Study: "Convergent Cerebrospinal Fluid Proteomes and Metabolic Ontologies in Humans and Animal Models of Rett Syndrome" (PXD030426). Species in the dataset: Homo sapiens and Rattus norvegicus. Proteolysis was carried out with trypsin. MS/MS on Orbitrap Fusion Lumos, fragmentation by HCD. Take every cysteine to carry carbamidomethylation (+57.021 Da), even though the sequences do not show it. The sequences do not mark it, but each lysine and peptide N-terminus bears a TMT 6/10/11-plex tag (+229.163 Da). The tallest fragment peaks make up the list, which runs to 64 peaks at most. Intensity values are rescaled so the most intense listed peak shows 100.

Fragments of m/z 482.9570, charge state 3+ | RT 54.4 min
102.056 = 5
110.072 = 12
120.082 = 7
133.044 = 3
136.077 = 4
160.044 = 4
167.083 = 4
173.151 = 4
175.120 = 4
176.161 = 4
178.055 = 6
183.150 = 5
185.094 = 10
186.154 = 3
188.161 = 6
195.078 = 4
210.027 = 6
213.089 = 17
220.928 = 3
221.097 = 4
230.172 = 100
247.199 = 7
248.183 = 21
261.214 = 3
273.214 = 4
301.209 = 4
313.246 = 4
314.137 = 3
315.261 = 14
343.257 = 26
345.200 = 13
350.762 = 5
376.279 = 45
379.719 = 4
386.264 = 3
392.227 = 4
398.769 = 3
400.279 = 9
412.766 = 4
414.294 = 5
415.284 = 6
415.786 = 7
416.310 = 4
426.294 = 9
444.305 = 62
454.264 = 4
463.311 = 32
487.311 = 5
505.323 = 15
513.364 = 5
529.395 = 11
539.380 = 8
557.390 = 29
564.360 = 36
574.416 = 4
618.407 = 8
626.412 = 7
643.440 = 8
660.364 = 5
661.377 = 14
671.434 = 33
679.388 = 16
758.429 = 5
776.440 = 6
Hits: {"ITINPDTSK": "almost certain, 99%"}
Theoretical neutral mass: 1445.8495 Da
Precursor mass error: -0.3 ppm
Matched intensity: 67%
Bond coverage: 8 of 8
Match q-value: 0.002
Organism: Homo sapiens
Neutral mass: 1445.849 Da
Residues the ladder does not order: none
Identified fragments:
ion	m/z
internal PD-CO	185.094
internal PD	213.089
tag ion	230.172
internal PDT	314.137
a1	315.261
b1	343.257
y1	376.279
y5-H2O++	379.719
a2	416.310
b2-H2O	426.294
b2	444.305
y2	463.311
a3	529.395
b3-H2O	539.380
b3	557.390
y3	564.360
a4	643.440
y4-H2O	661.377
b4	671.434
y4	679.388
y5-H2O	758.429
y5	776.440